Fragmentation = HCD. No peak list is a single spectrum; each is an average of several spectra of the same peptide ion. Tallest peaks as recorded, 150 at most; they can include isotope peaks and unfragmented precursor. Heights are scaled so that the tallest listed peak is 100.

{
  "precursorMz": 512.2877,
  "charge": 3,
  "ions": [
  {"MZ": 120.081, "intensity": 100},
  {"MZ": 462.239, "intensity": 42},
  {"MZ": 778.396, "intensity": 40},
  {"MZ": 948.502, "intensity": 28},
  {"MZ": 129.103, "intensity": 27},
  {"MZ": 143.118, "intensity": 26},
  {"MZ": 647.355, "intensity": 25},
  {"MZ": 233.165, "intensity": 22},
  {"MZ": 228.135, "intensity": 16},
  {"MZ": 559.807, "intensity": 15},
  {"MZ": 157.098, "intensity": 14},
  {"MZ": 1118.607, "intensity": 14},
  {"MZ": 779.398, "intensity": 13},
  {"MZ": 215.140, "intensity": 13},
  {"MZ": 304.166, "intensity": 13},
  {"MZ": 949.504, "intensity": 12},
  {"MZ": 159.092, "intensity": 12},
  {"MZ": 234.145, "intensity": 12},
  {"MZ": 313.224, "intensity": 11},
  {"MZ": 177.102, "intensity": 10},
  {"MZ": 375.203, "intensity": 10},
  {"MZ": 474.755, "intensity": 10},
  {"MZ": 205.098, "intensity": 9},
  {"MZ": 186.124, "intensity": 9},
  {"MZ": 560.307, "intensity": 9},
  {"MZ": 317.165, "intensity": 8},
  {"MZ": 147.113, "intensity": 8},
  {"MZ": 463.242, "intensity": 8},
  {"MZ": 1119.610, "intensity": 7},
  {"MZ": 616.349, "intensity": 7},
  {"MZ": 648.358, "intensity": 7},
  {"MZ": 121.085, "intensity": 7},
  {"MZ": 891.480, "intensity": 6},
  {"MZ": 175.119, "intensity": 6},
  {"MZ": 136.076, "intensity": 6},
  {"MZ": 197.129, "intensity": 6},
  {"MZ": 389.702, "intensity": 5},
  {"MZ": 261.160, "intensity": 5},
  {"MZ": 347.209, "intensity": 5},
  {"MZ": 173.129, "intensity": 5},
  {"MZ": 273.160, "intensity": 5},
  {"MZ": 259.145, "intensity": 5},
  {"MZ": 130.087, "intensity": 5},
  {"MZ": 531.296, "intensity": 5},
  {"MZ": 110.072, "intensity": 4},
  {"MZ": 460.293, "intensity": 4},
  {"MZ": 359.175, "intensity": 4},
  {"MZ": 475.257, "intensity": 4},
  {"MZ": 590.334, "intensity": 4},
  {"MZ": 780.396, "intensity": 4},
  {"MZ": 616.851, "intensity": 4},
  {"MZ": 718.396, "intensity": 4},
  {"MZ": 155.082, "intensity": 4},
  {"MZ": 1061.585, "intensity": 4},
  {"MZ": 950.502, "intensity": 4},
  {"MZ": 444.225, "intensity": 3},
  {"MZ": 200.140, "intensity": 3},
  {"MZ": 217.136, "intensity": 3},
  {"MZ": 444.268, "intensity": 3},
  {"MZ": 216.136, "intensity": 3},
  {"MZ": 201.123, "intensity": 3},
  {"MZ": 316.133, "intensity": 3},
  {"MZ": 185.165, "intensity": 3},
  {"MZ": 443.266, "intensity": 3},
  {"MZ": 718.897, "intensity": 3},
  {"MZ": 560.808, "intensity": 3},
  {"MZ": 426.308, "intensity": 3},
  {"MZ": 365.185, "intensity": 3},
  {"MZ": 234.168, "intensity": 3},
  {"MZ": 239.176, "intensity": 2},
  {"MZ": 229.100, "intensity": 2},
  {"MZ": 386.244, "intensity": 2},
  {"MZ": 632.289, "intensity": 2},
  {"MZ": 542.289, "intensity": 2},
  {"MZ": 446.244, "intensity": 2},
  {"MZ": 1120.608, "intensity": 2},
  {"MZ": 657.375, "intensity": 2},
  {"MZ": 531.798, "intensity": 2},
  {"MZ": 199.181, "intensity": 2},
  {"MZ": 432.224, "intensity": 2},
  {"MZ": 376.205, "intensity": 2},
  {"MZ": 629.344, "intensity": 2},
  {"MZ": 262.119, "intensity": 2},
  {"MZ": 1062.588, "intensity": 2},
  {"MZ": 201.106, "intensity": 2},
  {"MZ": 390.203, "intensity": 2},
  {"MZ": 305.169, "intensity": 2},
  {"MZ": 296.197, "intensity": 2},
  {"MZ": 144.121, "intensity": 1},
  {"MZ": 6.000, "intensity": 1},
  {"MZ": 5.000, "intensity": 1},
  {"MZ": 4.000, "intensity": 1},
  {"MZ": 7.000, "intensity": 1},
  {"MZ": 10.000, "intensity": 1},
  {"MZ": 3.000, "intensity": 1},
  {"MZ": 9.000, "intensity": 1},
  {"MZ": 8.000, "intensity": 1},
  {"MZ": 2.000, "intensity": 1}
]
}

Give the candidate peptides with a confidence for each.
VGFIGLGIMGKPMSK
Posterior probability: 99%

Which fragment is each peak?
120.081 = imm(F) | 462.239 = y4 | 778.396 = y7 | 948.502 = y9 | 129.103 = a2 | 647.355 = y6 | 233.165 = int FI-28 | 228.135 = int GLG | 559.807 = y11^2 | 157.098 = b2 | 1118.607 = y11 | 779.398 = y7+i | 304.166 = b3 | 949.504 = y9+i | 234.145 = y2 | 177.102 = int GF-28 | 375.203 = int GFIG | 474.755 = y9^2 | 205.098 = int GF | 186.124 = int GK | 560.307 = y11^2+i | 317.165 = int MGK | 147.113 = y1 | 463.242 = y4+i | 1119.610 = y11+i | 616.349 = y12^2 | 648.358 = y6+i | 121.085 = imm(F)+i | 891.480 = y8 | 389.702 = y7^2 | 261.160 = int FI | 130.087 = y1-17 | 531.296 = y10^2 | 359.175 = int GIMG | 475.257 = y9^2+i | 590.334 = y5 | 780.396 = y7+2i | 616.851 = y12^2+i | 718.396 = y14^2 | 1061.585 = y10 | 950.502 = y9+2i | 444.225 = y4-18 | 216.136 = y2-18 | 316.133 = int PMS | 718.897 = y14^2+i | 560.808 = y11^2+2i | 365.185 = y3 | 234.168 = int FI-28+i | 229.100 = int PM | 446.244 = y8^2 | 1120.608 = y11+2i | 531.798 = y10^2+i | 376.205 = int GFIG+i | 629.344 = y6-18 | 1062.588 = y10+i | 201.106 = int PM-28 | 390.203 = y7^2+i | 305.169 = b3+i

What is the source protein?
2-hydroxy-3-oxopropionate reductase (garR, P0ABQ2), residues 3 to 17.

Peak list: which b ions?
b2 and b3.

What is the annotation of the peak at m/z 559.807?
You are looking at y11^2 at m/z 559.807, which corresponds to the last 11 residues (GLGIMGKPMSK), charge 2+.